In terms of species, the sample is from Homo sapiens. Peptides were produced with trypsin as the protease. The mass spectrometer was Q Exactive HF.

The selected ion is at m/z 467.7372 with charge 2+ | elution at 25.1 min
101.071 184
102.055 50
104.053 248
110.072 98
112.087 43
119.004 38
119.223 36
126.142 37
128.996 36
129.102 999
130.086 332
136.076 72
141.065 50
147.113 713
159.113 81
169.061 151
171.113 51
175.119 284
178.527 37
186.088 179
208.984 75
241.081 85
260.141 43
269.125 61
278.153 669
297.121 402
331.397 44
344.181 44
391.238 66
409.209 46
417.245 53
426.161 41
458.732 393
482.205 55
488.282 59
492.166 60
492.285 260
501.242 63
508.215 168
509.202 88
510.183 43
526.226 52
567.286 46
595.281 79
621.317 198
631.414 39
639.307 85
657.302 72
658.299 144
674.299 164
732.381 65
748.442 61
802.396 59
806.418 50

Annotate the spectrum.
  101.071 a1
  102.055 imm. E
  104.053 imm. M
  129.102 y1-18
  130.086 y1-17
  147.113 y1
  169.061 b2-17
  186.088 b2
  260.141 y2-18
  278.153 y2
  297.121 b3-17
  344.181 internal-ETI
  391.238 y3
  426.161 b4-17
  458.732 precursor-18^2+
  492.285 y4
  526.226 b5-18
  639.307 b6-18

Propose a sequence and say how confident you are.
QGQETIMK
Chance of being right: 99%

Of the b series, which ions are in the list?
b2.